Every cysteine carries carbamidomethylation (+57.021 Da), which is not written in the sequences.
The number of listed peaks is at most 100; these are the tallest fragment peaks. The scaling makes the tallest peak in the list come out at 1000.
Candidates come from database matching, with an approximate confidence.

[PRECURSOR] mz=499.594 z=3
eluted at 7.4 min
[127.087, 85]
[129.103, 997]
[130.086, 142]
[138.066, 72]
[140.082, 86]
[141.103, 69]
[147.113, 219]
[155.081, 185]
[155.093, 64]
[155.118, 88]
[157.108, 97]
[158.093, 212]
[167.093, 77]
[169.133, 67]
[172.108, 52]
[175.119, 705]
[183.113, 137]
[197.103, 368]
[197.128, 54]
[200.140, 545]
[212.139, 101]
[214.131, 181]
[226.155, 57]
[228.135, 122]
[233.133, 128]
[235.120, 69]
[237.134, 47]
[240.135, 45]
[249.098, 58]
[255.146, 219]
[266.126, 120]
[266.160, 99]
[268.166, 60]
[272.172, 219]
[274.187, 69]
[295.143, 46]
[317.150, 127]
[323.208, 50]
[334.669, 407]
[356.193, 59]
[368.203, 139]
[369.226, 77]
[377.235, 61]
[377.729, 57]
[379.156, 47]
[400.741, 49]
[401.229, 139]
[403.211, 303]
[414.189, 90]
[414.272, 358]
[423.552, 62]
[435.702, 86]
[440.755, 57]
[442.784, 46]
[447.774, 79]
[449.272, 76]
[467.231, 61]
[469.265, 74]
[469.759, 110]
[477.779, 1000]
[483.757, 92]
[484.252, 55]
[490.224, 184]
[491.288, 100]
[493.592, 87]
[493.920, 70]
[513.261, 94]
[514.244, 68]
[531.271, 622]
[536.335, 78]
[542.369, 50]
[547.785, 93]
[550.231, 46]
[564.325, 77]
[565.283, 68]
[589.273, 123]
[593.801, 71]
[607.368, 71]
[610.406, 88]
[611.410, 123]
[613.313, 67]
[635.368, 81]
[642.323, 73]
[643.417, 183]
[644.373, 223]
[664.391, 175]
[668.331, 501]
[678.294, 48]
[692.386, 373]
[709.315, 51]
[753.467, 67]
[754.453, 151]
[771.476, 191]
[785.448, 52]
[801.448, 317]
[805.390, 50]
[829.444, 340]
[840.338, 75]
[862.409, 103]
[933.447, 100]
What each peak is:
| m/z | ion |
|---|---|
| 157.108 | y1-H2O |
| 158.093 | y1-NH3 |
| 175.119 | y1 |
| 197.103 | b2-NH3 |
| 214.131 | b2 |
| 228.135 | VAG internal |
| 233.133 | b5++ |
| 255.146 | y2-NH3 |
| 266.126 | AGH internal |
| 268.166 | PVA internal |
| 272.172 | y2 |
| 334.669 | y5++ |
| 368.203 | b4 |
| 403.211 | y3 |
| 467.231 | y8++ |
| 483.757 | b10++ |
| 493.592 | precursor-H2O+++ |
| 493.920 | precursor-NH3+++ |
| 513.261 | y4-H2O |
| 514.244 | y4-NH3 |
| 531.271 | y4 |
| 536.335 | a6 |
| 547.785 | b11++ |
| 564.325 | b6 |
| 565.283 | y10++ |
| 593.801 | y11++ |
| 607.368 | a7 |
| 635.368 | b7 |
| 642.323 | y12++ |
| 664.391 | a8 |
| 668.331 | y5 |
| 692.386 | b8 |
| 801.448 | a9 |
| 805.390 | y6 |
| 829.444 | b9 |
| 862.409 | y7 |
| 933.447 | y8 |
Match: GRPGPVAGHHQMPR
Confidence: 99%
PTMs: none
Elemental formula: C63H101N25O16S
Theoretical neutral mass: 1495.7579 Da
Backbone bonds with an ion: 12 of 13
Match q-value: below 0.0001
Source protein: Protein transport protein Sec31A (SEC31A, O94979)
Species: Homo sapiens
Measured neutral mass: 1495.760 Da
Order not fixed by the main ion series: G1-R2

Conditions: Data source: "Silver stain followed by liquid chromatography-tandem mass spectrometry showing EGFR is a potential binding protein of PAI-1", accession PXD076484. Taxonomy: Homo sapiens. Sample conditions: strain: Panc-1; material: pancreatic ductal adenocarcinoma cells; treatment: pull-down with bait Flag-PAI-1; extract: anti-Flag immunoprecipitate. The digesting enzyme was trypsin. Note that the data were acquired on Q Exactive Plus with HCD fragmentation.